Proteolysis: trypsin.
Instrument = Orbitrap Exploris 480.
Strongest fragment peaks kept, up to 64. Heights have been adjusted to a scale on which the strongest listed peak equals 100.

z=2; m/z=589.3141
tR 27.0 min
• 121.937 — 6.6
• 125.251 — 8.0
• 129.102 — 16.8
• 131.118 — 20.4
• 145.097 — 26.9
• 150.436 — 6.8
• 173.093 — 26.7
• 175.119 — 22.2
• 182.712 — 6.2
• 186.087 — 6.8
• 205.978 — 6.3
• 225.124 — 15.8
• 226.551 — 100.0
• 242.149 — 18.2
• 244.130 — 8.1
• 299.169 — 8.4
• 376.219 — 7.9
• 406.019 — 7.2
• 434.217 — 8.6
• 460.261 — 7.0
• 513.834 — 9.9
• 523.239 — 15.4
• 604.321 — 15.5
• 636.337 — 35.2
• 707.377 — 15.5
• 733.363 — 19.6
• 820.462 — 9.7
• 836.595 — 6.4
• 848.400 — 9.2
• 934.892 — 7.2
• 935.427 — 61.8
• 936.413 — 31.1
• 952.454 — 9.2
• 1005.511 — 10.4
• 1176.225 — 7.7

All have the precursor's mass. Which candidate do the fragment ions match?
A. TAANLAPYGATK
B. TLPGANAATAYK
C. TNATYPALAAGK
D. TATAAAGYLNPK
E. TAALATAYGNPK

Answer: A
Counting the matched b and y ions gives 6 for A, 0 for B, 0 for C, 1 for D and 2 for E.

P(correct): 0.99
Peaks accounted for:
* 376.219 = y4
* 636.337 = y6
* 707.377 = y7
* 820.462 = y8
* 173.093 = b2
* 244.130 = b3
* 129.102 = y1-H2O
* 145.097 = a2
Looks chimeric with: LQSDEGLVC[Carbamidomethyl]R (2+, m/z 588.79): y1 175.119, b2 242.149, y3 434.217, y5 604.321, y6 733.363, y7 848.400, y8 935.427